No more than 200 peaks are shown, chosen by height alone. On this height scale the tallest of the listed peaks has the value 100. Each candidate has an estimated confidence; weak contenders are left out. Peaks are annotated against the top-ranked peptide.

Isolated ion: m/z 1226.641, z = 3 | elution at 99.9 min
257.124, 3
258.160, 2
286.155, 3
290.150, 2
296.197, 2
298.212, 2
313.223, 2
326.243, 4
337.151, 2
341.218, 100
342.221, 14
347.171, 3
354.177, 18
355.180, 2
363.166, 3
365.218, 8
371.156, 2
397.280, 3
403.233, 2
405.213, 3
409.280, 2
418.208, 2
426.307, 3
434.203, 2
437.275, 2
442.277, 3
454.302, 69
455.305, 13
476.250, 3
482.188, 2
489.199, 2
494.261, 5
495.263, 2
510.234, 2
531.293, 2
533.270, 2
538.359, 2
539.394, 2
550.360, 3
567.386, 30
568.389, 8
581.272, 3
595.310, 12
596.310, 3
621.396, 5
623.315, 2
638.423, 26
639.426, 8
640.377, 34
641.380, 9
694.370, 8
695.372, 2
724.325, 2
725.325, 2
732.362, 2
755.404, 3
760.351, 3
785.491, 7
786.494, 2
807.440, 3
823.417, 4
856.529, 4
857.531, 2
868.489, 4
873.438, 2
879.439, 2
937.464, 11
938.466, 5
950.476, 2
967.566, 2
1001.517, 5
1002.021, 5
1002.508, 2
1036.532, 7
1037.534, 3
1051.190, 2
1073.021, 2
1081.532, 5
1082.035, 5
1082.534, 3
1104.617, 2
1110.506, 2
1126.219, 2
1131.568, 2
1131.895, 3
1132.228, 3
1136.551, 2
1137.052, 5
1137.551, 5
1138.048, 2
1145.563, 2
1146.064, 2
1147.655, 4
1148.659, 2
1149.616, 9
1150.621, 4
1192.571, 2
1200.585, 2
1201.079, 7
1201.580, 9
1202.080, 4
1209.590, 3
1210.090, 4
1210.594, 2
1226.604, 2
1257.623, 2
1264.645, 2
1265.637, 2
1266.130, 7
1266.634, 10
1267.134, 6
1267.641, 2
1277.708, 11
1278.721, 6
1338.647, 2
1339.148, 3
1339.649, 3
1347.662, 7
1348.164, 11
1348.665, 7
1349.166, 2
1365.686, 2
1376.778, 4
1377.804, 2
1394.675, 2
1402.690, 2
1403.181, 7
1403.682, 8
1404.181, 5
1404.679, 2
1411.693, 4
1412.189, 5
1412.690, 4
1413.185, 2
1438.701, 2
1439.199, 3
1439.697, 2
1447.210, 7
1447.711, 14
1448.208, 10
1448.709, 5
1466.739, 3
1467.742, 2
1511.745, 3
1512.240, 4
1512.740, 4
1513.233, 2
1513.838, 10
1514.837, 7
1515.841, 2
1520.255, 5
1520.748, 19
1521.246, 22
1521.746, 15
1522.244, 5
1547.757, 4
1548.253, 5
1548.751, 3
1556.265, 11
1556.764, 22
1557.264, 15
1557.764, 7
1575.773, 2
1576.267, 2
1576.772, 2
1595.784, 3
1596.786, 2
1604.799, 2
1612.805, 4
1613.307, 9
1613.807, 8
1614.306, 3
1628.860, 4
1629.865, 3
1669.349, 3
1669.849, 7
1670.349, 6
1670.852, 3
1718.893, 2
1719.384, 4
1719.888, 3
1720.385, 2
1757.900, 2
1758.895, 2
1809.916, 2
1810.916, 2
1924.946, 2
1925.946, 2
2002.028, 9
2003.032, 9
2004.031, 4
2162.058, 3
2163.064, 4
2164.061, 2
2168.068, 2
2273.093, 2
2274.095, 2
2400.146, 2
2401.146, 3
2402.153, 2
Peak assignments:
341.218,b3
454.302,b4
567.386,b5
638.423,b6
1521.246,y25²⁺ iso1
1556.764,y26²⁺ iso1
1520.748,y25²⁺
1557.264,y26²⁺ iso2
1521.746,y25²⁺ iso2
1447.711,y24²⁺ iso1
342.221,b3 iso1
455.305,b4 iso1
595.310,y5
937.464,y8
1348.164,y22²⁺ iso1
1277.708,y11
1556.265,y26²⁺
1513.838,y13
1266.634,y21²⁺ iso1
1448.208,y24²⁺ iso2
1613.307,y27²⁺ iso1
2003.032,y17 iso1
2002.028,y17
1149.616,y10
1201.580,y20-NH3²⁺ iso1
1403.682,y23-NH3²⁺ iso1
568.389,b5 iso1
1613.807,y27²⁺ iso2
365.218,y3
639.426,b6 iso1
694.370,y6
1266.130,y21²⁺
1036.532,y9
1447.210,y24²⁺
1514.837,y13 iso1
1348.665,y22²⁺ iso2
1201.079,y20-NH3²⁺
1669.849,y28²⁺ iso1
785.491,b7
1557.764,y26²⁺ iso3
1347.662,y22²⁺
1403.181,y23-NH3²⁺
1278.721,y11 iso1
1267.134,y21²⁺ iso2
1670.349,y28²⁺ iso2
494.261,y4
1548.253,y26-NH3²⁺ iso1
1137.052,y19-NH3²⁺
1002.021,y17²⁺ iso1
1404.181,y23-NH3²⁺ iso2
1001.517,y17²⁺
1082.035,y18²⁺ iso1
1522.244,y25²⁺ iso3
1412.189,y23²⁺ iso1
938.466,y8 iso1
1137.551,y19-NH3²⁺ iso1
1081.532,y18²⁺
1448.709,y24²⁺ iso3
1147.655,b10
823.417,y7
1412.690,y23²⁺ iso2
1612.805,y27²⁺
1150.621,y10 iso1
1719.384,y29²⁺ iso1
1547.757,y26-NH3²⁺
856.529,b8
2163.064,y18 iso1
1628.860,y14
1210.090,y20²⁺ iso1
326.243,int(LVL)
2004.031,y17 iso2
1512.240,y25-H2O²⁺ iso1
1512.740,y25-H2O²⁺ iso2
1376.778,y12
1202.080,y20-NH3²⁺ iso2
1411.693,y23²⁺
347.171,int(FAQ)
2162.058,y18
1719.888,y29²⁺ iso2
1614.306,y27²⁺ iso3
1037.534,y9 iso1
1339.649,y22-H2O²⁺ iso2
257.124,int(QQ)
405.213,int(QYL)
363.166,int(AQY)
1548.751,y26-NH3²⁺ iso2
2401.146,y20-NH3
1209.590,y20²⁺
596.310,y5 iso1
476.250,y4-H2O
1629.865,y14 iso1
1670.852,y28²⁺ iso3
1669.349,y28²⁺
1339.148,y22-H2O²⁺ iso1
397.280,int(VLIA)
1082.534,y18²⁺ iso2
1439.199,y24-NH3²⁺ iso1
426.307,a4
1511.745,y25-H2O²⁺
786.494,b7 iso1
418.208,int(AFAQ)
1515.841,y13 iso2
2402.153,y20-NH3 iso1
298.212,int(LIA)
1200.585,y20-H2O²⁺
695.372,y6 iso1
725.325,int(PFEDHV)
1138.048,y19-NH3²⁺ iso2
1148.659,b10 iso1
1349.166,y22²⁺ iso3
533.270,int(QYLQ)
1146.064,y19²⁺ iso1
1513.233,y25-H2O²⁺ iso3
1404.679,y23-NH3²⁺ iso3
967.566,b9-NH3
1210.594,y20²⁺ iso2
1438.701,y24-NH3²⁺
1439.697,y24-NH3²⁺ iso2
510.234,int(FAQY)
539.394,a5
2164.061,y18 iso2
1757.900,y15
1718.893,y29²⁺
313.223,a3
1338.647,y22-H2O²⁺
1267.641,y21²⁺ iso3
403.233,int(IAFA)
1145.563,y19²⁺
1758.895,y15 iso1
2273.093,y19-NH3
1413.185,y23²⁺ iso3
495.263,y4 iso1
2274.095,y19-NH3 iso1
1257.623,y21-NH3²⁺
489.199,int(PFED)
1402.690,y23-H2O²⁺
857.531,b8 iso1
1073.021,y18-NH3²⁺
2400.146,y20-H2O
290.150,int(AFA)
1720.385,y29²⁺ iso3
1136.551,y19-H2O²⁺
Best match: (+57.02)-ALVLIAFAQYLQQC(+57.02)PFEDHVKLVNEVTEFAK (more likely than not, 70%)

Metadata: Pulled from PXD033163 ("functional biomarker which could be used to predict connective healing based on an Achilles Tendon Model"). The sample comes from Homo sapiens. Recorded for this sample: material: Achilles tendon biopsy; clinical group: acute Achilles tendon rupture; method: C18 nanoLC, Q Exactive HF, data-dependent HCD. Protein cleavage by trypsin. For these spectra the fragmentation method was HCD.